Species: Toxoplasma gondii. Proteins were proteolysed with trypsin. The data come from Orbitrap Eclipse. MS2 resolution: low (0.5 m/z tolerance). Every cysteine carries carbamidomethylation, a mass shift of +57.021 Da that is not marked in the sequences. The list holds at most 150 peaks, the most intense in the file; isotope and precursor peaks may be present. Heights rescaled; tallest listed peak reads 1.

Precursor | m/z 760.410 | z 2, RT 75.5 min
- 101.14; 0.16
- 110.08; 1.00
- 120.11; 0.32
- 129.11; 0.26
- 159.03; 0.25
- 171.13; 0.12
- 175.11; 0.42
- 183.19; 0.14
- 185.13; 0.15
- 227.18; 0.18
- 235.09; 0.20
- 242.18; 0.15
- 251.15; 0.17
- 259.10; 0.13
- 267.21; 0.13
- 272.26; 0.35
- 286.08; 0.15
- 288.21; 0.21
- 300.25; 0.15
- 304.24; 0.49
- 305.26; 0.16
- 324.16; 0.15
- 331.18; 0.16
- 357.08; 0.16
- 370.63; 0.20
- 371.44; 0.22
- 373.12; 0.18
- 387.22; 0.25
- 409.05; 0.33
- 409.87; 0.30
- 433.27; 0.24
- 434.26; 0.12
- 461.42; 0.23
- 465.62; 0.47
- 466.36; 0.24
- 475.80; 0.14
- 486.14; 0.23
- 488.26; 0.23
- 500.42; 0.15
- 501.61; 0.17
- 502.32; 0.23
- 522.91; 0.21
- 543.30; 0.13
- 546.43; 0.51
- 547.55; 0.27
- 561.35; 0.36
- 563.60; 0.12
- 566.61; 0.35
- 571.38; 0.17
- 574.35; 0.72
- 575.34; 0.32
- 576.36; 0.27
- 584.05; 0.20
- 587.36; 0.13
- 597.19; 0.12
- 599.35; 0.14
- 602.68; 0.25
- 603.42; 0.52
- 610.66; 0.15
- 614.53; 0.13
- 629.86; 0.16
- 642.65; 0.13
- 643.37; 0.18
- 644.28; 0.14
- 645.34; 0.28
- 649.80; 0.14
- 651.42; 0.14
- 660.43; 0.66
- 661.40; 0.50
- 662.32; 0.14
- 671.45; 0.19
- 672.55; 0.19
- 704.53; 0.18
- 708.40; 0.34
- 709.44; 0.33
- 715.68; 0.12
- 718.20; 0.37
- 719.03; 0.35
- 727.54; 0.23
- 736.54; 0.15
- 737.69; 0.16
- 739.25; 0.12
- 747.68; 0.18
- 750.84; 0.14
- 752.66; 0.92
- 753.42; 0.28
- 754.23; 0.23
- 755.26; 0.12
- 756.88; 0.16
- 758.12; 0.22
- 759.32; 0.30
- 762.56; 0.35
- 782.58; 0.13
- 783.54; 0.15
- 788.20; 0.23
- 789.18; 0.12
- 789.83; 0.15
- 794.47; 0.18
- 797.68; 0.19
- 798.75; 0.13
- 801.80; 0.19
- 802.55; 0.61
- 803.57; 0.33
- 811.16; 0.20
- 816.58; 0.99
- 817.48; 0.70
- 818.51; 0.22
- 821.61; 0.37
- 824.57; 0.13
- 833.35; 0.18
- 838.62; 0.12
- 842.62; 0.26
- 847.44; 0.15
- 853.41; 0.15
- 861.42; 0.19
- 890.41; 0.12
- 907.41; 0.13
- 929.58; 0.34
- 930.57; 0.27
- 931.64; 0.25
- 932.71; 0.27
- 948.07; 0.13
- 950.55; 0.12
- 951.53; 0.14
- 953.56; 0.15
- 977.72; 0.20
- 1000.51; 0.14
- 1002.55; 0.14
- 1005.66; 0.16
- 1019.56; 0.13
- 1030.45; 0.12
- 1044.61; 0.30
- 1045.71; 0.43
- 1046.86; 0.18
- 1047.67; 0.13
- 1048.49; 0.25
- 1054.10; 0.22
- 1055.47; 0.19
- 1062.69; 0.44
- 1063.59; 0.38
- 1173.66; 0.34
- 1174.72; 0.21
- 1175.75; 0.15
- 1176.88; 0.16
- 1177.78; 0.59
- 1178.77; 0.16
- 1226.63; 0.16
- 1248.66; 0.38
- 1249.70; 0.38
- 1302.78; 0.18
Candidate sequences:
1. SAIADGYDQVLVLR, probability 0.90
Modifications: none
Molecular formula: C67H110N18O22
Theoretical neutral mass: 1518.8042 Da
Share of listed intensity explained: 12%
Bond coverage: 12 of 13
From protein: Phospholipase, patatin family protein (TGME49_273730, S8GA67)
Position in protein: 443-456
Measured neutral mass: 1518.805 Da
Peak annotations: b2 159.03, y1 175.11, b3 272.26, y2 288.21, y3 387.22, y4 500.42, y5 599.35, y6 727.54, y7 842.62, b10-H2O 1002.55, y8 1005.66, y9 1062.69, y10 1177.78, y10 iso1 1178.77, y11 1248.66, y11 iso1 1249.70